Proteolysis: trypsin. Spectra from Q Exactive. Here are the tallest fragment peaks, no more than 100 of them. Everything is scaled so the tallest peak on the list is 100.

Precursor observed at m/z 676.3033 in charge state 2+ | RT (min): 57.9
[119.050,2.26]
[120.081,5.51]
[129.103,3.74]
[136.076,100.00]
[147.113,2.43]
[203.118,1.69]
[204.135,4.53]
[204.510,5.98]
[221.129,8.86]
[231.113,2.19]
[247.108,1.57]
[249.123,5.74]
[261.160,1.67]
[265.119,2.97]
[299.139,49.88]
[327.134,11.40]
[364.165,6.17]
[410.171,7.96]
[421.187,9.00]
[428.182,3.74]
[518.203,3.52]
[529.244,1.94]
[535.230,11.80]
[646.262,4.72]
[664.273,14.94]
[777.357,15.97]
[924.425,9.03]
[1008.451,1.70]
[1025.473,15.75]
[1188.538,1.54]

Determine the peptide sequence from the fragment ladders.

The 2+ precursor ion, m/z 676.3033, has neutral mass 1350.592 Da.

y ions: C-terminus first, starting mass water plus a proton (19.018):
y1 147.113: +128.095 = K
y2 204.135: +57.022 = G
y3 364.165: +160.030 = C(+57.02)
y4 421.187: +57.022 = G
y5 535.230: +114.043 = N
y6 664.273: +129.043 = E
y7 777.357: +113.084 = L/I
y8 924.425: +147.068 = F
y9 1025.473: +101.048 = T
y10 1188.538: +163.065 = Y
Gap from the last y ion to MH+: 163.06 = Y

The b-ion series, read from the N-terminus, with a start of 1.007 (one proton):
b2 327.134: +326.127 = maybe Y + Y
b3 428.182: +101.048 = T

The spectrum matches YYTFIENGC[Carbamidomethyl]GK, whose calculated mass is 1350.591 Da. Telling L from I takes more than these masses.

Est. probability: 0.99
Fragment ions: 120.081 = imm F, 129.103 = y1-H2O, 136.076 = imm Y, 147.113 = y1, 204.135 = y2, 221.129 = internal TF-CO, 231.113 = internal TF-H2O, 247.108 = internal YT-H2O, 249.123 = internal TF, 261.160 = internal FI, 265.119 = internal YT, 299.139 = a2, 327.134 = b2, 364.165 = y3, 410.171 = b3-H2O, 421.187 = y4, 428.182 = b3, 518.203 = y5-NH3, 535.230 = y5, 646.262 = y6-H2O, 664.273 = y6, 777.357 = y7, 924.425 = y8, 1008.451 = y9-NH3, 1025.473 = y9, 1188.538 = y10